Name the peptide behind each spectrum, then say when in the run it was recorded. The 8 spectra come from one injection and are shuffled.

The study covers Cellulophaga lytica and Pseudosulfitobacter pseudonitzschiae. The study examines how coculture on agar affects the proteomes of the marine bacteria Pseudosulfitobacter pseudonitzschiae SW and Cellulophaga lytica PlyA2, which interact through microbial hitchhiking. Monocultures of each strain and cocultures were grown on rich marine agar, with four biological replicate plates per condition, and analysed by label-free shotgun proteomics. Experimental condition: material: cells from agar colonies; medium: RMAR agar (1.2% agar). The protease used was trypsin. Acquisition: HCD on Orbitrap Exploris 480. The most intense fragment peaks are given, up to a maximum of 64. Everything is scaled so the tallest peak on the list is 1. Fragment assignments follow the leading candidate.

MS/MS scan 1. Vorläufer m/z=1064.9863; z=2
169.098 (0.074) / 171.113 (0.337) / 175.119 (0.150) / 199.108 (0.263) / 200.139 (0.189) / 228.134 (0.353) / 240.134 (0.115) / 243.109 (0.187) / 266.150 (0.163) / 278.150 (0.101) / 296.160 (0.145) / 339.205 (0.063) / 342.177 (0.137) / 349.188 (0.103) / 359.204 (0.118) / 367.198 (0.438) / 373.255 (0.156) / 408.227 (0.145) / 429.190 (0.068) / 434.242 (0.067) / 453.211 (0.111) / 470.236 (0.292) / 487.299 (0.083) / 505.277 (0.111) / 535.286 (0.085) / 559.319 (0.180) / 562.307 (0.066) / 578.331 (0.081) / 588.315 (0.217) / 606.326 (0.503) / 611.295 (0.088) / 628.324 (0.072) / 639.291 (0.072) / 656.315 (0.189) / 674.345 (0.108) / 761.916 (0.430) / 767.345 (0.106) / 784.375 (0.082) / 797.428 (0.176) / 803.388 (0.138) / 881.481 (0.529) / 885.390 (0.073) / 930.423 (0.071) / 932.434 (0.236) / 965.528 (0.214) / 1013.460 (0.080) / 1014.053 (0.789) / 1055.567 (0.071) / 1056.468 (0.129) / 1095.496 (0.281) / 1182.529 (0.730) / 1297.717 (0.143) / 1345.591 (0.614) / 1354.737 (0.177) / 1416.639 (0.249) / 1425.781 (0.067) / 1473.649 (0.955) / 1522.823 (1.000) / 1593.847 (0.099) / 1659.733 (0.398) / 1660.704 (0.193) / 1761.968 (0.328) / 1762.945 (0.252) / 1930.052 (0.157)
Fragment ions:
175.119,y1
373.255,y3
559.319,y5
674.345,y6
803.388,y7
932.434,y8
1095.496,y9
1182.529,y10
1345.591,y11
1416.639,y12
1473.649,y13
1659.733,y14
228.134,b2
342.177,b3
470.236,b4
656.315,b5
784.375,b7
885.390,y15-H2O^2
453.211,b4-NH3
639.291,b5-NH3
767.345,b7-NH3
200.139,a2
628.324,a5
1056.468,prec-NH3^2
243.109,int. NQ
429.190,int. NQW
Suggested sequence: NLNQWGAYSYEEDADVVR
Assignment confidence: 99%
Looks chimeric with: TPPAPAAPAGPTQEELLAQIR, 2+, precursor 1064.58. Ions: b2 199.108, b3 296.160, b4 367.198, y4 487.299, b6 535.286, b7 606.326, y11 1297.717, y12 1354.737, y14 1522.823, y19 1930.052
Elution time: 32.8 minutes

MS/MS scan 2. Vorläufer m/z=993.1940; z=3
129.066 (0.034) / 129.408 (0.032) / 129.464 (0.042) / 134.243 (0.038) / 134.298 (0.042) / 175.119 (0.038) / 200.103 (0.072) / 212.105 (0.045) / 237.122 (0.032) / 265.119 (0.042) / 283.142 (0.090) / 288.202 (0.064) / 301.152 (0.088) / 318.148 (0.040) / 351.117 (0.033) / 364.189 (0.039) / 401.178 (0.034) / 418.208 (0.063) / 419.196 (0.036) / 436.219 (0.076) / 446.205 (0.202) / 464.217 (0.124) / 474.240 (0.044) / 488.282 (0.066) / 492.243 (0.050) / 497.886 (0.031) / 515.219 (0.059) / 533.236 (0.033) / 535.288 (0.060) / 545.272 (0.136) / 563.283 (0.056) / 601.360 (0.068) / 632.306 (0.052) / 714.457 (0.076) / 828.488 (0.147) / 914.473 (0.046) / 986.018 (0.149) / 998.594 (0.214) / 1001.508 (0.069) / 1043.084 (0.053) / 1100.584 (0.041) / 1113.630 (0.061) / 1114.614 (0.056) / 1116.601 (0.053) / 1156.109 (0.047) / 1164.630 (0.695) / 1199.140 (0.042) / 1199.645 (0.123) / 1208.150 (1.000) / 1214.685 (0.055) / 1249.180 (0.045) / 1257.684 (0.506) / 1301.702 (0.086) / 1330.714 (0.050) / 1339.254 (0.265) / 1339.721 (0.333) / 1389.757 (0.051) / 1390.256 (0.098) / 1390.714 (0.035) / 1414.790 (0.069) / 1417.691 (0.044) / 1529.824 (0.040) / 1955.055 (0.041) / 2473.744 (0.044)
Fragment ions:
175.119,y1
288.202,y2
488.282,y4
601.360,y5
714.457,y6
828.488,y7
998.594,y9
1113.630,y10
1214.685,y11
1301.702,y12
1414.790,y13
1529.824,y14
986.018,y18^2
1164.630,y21^2
1208.150,y22^2
1257.684,y23^2
1389.757,y25^2
129.066,b2
200.103,b3
301.152,b4
464.217,b5
563.283,b6
1156.109,y21-NH3^2
1199.140,y22-H2O^2
1199.645,y22-NH3^2
1249.180,y23-NH3^2
1330.714,y24-NH3^2
283.142,b4-H2O
446.205,b5-H2O
545.272,b6-H2O
632.306,b7-H2O
436.219,a5
535.288,a6
237.122,int. TY-CO
265.119,int. TY
364.189,int. TYV
1390.256,y25^2+i
Suggested sequence: AGATYVSPFIGRLDDISTDGLNLIAEIR
Assignment confidence: 99%
Elution time: 54.8 minutes

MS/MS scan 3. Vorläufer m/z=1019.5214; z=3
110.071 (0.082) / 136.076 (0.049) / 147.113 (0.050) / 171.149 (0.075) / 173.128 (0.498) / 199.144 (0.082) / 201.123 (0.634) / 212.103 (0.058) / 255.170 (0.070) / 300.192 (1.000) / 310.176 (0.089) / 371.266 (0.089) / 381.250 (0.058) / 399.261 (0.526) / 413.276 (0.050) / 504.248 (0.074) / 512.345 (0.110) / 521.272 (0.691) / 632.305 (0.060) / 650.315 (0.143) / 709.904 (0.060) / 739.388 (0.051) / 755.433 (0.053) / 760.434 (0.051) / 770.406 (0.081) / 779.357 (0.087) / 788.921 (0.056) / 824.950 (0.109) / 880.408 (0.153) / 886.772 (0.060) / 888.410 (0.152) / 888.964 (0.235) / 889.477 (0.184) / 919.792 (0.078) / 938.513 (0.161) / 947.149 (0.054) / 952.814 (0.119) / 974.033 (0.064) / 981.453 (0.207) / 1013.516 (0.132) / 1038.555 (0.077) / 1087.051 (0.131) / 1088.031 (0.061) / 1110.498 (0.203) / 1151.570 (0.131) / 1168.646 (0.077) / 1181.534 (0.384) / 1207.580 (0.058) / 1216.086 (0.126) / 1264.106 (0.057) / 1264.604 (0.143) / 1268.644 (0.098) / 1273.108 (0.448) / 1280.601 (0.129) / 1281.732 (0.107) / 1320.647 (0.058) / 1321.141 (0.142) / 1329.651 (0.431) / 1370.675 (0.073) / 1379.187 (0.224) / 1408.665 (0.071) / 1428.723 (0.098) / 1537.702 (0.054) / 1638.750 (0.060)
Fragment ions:
147.113,y1
310.176,y2
521.272,y4
650.315,y5
779.357,y6
880.408,y7
981.453,y8
1110.498,y9
1181.534,y10
1280.601,y11
1408.665,y12
1537.702,y13
1638.750,y14
888.410,y15^2
1087.051,y19^2
1151.570,y20^2
1216.086,y21^2
1273.108,y22^2
1329.651,y23^2
1379.187,y24^2
919.792,y24^3
1428.723,y25^2
952.814,y25^3
201.123,b2
300.192,b3
399.261,b4
512.345,b5
755.433,b7
1281.732,b12
709.904,b13^2
760.434,b14^2
824.950,b15^2
938.513,b17^2
974.033,b18^2
1038.555,b19^2
1268.644,b23^2
504.248,y4-NH3
632.305,y5-H2O
1207.580,y21-NH3^2
1264.106,y22-H2O^2
1264.604,y22-NH3^2
1320.647,y23-H2O^2
1321.141,y23-NH3^2
1370.675,y24-NH3^2
381.250,b4-H2O
173.128,a2
371.266,a4
1013.516,prec-H2O^3
171.149,int. VV-CO
199.144,int. VV
212.103,int. PN
110.071,immonium H
136.076,immonium Y
Suggested sequence: SIVVLNEEGKVIHTEQVAETTEEPNYK
Assignment confidence: 99%
Elution time: 27.1 minutes

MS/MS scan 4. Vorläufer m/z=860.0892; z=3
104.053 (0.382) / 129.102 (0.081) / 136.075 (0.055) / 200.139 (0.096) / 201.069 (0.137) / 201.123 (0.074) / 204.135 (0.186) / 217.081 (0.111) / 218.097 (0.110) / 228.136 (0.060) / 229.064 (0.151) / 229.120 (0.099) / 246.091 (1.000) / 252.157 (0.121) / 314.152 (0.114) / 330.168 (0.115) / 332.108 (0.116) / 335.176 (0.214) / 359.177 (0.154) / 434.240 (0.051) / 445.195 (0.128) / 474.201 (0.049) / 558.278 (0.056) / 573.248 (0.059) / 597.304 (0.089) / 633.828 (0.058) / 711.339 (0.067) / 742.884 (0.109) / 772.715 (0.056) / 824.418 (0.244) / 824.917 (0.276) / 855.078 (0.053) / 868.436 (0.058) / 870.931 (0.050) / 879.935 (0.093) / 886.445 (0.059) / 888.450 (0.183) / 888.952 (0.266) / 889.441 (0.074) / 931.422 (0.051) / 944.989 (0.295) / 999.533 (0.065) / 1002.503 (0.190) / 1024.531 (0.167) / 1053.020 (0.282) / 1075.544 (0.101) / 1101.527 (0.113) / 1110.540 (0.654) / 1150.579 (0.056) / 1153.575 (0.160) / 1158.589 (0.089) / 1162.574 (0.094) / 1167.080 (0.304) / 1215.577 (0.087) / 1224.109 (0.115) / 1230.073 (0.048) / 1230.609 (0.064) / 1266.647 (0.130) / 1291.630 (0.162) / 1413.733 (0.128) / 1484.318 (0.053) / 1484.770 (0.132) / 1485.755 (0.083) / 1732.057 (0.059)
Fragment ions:
204.135,y2
335.176,y3
434.240,y4
597.304,y5
868.436,y7
1024.531,y9
1153.575,y10
1266.647,y11
633.828,y11^2
1413.733,y12
1484.770,y13
742.884,y13^2
824.418,y14^2
888.450,y15^2
944.989,y16^2
1002.503,y17^2
1053.020,y18^2
1110.540,y19^2
1167.080,y20^2
1224.109,y21^2
246.091,b2
359.177,b3
474.201,b4
931.422,b8
129.102,y1-H2O
879.935,y15-NH3^2
1101.527,y19-H2O^2
1215.577,y21-NH3^2
229.064,b2-NH3
218.097,a2
200.139,int. NI-CO
201.123,int. ID-CO
217.081,int. DT
228.136,int. NI
229.120,int. ID
330.168,int. IDT
332.108,int. DTD
445.195,int. IDTD
104.053,immonium M
136.075,immonium Y
824.917,y14^2+i
888.952,y15^2+i
Suggested sequence: MNIDTDLQYAFLEGVRDYVMGK
Assignment confidence: 90%
Elution time: 55.8 minutes

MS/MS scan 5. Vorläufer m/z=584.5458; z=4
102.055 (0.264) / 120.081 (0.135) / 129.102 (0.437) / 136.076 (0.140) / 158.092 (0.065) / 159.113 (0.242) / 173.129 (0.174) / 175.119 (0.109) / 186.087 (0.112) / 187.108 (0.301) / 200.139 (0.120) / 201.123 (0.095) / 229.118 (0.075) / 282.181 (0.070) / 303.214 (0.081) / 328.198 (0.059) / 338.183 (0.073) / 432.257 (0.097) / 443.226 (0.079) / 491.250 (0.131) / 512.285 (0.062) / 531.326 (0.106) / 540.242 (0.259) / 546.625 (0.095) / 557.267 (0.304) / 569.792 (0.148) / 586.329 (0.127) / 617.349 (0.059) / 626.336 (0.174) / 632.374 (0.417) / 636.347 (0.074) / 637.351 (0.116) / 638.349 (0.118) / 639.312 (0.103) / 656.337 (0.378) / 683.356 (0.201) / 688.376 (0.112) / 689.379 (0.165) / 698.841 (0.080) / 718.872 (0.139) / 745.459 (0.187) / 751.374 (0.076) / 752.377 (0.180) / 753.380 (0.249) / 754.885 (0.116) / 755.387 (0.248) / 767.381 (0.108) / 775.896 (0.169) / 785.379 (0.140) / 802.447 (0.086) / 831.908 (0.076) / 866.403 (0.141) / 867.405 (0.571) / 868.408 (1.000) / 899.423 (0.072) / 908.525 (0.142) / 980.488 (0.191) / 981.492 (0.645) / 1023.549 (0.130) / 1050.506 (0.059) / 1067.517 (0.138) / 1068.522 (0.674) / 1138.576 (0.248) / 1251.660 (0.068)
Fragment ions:
303.214,y2
432.257,y3
531.326,y4
632.374,y5
745.459,y6
908.525,y7
1023.549,y8
1138.576,y9
569.792,y9^2
1251.660,y10
626.336,y10^2
683.356,y11^2
718.872,y12^2
775.896,y13^2
1068.522,y18^2
200.139,b2
328.198,b3
443.226,b4
557.267,b5
656.337,b6
785.379,b7
899.423,b8
129.102,y1-H2O
831.908,y14-NH3^2
540.242,b5-NH3
639.312,b6-NH3
158.092,int. NA-CO
173.129,int. TV-CO
186.087,int. NA
201.123,int. TV
229.118,int. VE
102.055,immonium E
136.076,immonium Y
Suggested sequence: KAQDNVENANLDDYITVERK
Assignment confidence: 99%
Elution time: 25.2 minutes

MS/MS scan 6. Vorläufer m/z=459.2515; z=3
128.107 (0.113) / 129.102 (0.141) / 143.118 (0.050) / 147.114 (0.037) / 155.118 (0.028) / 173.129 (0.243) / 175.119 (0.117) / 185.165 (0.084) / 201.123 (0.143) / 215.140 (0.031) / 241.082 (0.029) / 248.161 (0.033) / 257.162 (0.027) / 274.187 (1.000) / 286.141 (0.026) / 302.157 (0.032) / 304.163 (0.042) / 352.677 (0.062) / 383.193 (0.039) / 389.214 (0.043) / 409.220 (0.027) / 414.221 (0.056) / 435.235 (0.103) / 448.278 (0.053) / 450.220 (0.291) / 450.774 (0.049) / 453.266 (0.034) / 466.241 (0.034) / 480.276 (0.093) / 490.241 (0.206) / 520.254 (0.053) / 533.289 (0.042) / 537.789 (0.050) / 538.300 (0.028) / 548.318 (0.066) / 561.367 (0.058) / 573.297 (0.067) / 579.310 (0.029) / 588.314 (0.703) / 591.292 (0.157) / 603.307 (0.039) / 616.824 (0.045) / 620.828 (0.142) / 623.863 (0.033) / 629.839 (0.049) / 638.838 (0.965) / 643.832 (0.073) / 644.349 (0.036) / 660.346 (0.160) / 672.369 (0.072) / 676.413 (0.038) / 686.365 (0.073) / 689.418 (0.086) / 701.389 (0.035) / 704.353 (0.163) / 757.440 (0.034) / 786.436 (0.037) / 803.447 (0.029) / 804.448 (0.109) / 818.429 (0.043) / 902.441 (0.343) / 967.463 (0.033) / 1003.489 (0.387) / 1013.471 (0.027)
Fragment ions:
175.119,y1
274.187,y2
389.214,y3
520.254,y4
591.292,y5
803.447,y7
480.276,y8^2
537.789,y9^2
588.314,y10^2
638.838,y11^2
201.123,b2
573.297,b5
672.369,b6
257.162,y2-NH3
686.365,y6-H2O
579.310,y10-H2O^2
629.839,y11-H2O^2
173.129,a2
Suggested sequence: VTTDRVIAMDVR
Assignment confidence: 99%
Elution time: 21.5 minutes

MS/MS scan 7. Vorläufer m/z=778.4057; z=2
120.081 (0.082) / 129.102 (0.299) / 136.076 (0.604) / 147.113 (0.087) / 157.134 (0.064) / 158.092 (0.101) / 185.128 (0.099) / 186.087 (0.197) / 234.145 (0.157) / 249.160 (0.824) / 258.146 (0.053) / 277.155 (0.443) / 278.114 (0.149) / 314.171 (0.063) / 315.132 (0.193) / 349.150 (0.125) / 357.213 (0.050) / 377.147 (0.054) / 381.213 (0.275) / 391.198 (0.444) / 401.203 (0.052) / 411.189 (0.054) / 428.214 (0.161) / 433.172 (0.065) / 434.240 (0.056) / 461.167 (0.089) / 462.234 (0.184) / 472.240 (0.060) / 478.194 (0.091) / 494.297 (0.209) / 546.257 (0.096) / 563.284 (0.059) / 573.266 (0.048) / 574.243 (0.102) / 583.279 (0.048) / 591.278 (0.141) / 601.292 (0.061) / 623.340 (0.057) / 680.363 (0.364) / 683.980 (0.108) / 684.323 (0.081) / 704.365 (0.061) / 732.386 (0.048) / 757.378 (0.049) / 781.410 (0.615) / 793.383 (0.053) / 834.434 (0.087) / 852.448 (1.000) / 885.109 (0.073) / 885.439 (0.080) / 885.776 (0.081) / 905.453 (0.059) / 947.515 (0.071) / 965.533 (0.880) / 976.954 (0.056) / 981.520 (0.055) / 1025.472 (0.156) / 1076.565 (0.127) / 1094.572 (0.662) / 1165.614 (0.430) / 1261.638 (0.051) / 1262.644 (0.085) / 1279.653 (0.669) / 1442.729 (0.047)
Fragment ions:
147.113,y1
234.145,y2
381.213,y3
494.297,y4
623.340,y5
680.363,y6
781.410,y7
852.448,y8
965.533,y9
1094.572,y10
1165.614,y11
1279.653,y12
1442.729,y13
277.155,b2
391.198,b3
462.234,b4
591.278,b5
704.365,b6
129.102,y1-H2O
834.434,y8-H2O
947.515,y9-H2O
1076.565,y10-H2O
1261.638,y12-H2O
573.266,b5-H2O
249.160,a2
434.240,a4
563.284,a5
157.134,int. LA-CO
158.092,int. NA-CO
185.128,int. LA
186.087,int. NA
278.114,int. YN
314.171,int. AEL
315.132,int. NAE
349.150,int. YNA
401.203,int. TGEL
428.214,int. NAEL
478.194,int. YNAE
120.081,immonium F
136.076,immonium Y
Suggested sequence: LYNAELATGELFSK
Assignment confidence: 99%
Elution time: 34.9 minutes

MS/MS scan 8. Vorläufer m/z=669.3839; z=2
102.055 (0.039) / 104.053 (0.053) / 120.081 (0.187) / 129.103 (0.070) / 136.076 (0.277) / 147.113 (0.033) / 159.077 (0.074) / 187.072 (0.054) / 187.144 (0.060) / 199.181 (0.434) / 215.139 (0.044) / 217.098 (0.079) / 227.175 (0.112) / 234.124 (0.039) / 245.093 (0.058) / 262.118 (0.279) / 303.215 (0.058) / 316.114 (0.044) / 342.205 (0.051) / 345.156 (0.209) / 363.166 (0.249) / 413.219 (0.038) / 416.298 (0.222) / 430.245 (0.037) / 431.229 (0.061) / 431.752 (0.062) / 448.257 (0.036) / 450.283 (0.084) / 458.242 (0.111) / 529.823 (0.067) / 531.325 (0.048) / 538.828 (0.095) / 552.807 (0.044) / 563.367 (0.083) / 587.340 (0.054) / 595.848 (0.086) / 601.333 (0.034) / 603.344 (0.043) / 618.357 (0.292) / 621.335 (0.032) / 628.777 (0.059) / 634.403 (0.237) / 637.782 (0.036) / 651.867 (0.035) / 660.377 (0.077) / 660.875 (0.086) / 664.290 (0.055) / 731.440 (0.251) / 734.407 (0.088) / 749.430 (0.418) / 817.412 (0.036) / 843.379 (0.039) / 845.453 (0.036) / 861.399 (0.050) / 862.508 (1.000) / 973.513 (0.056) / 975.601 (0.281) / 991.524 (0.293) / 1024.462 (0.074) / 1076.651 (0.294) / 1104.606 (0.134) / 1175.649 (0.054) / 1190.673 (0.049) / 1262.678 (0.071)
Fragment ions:
147.113,y1
303.215,y2
450.283,y3
563.367,y4
634.403,y5
749.430,y6
862.508,y7
975.601,y8
1076.651,y9
538.828,y9^2
595.848,y10^2
262.118,b2
363.166,b3
129.103,y1-H2O
529.823,y9-H2O^2
587.340,y10-NH3^2
245.093,b2-NH3
345.156,b3-H2O
458.242,b4-H2O
234.124,a2
660.377,prec-H2O^2
660.875,prec-NH3^2
159.077,int. DA-CO
187.072,int. DA
187.144,int. TI-CO
199.181,int. IL-CO
215.139,int. TI
227.175,int. IL
342.205,int. ILD
120.081,immonium F
Suggested sequence: FNTILDAIFRK
Assignment confidence: 99%
Elution time: 43.6 minutes